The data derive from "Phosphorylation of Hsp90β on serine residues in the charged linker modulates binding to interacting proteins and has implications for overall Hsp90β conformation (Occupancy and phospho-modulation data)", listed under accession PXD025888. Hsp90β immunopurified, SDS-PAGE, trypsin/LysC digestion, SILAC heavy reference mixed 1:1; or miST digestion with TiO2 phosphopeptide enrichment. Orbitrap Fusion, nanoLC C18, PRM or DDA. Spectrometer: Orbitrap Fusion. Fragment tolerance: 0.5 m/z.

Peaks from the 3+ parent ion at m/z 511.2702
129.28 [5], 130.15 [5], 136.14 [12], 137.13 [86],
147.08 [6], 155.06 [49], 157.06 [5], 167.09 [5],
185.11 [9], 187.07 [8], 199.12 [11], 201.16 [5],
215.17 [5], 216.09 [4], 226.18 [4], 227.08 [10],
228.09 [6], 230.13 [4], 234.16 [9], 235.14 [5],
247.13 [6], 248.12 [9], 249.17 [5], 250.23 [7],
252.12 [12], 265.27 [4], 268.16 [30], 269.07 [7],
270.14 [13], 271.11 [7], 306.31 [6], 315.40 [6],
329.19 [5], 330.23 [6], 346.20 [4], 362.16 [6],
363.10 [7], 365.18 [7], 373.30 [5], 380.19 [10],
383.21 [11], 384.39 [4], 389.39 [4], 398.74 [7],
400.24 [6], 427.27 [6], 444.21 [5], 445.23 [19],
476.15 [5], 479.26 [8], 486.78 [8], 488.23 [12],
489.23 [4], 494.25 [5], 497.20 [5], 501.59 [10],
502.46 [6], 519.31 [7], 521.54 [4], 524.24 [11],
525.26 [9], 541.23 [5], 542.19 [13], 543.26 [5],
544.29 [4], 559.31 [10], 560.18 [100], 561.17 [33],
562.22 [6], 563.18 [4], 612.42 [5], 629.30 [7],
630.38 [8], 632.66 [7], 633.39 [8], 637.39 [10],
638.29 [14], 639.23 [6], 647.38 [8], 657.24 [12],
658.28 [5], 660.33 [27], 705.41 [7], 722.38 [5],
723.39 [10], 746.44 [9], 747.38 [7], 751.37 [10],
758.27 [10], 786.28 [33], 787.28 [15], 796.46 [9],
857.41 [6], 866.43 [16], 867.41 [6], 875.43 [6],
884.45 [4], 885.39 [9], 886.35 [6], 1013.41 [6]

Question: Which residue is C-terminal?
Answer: Lysine [K].

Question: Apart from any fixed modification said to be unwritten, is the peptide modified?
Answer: Yes. Reportable: a heavy SILAC label on R1, a heavy SILAC label on K9 and a heavy SILAC label on K12.

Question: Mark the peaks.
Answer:
155.06 → y1+
268.16 → y2+
383.21 → y3+
519.31 → y4+
647.38 → y5+
746.44 → y6+
875.43 → y7+
486.78 → y8++
330.23 → b2+
445.23 → b3+
560.18 → b4+
657.24 → b5+
786.28 → b6+
885.39 → b7+
1013.41 → b8+
137.13 → y1-H2O+
630.38 → y5-NH3+
542.19 → b4-H2O+
136.14 → Y immonium
561.17 → b4+ isotope
658.28 → b5+ isotope
787.28 → b6+ isotope
886.35 → b7+ isotope

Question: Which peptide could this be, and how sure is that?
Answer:
- R(+10)YDDPEVQK(+8)DIK(+8)	0.99

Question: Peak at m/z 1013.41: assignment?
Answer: At m/z 1013.41 the ion is b8+, which denotes the first 8 residues (RYDDPEVQ), charge 1+.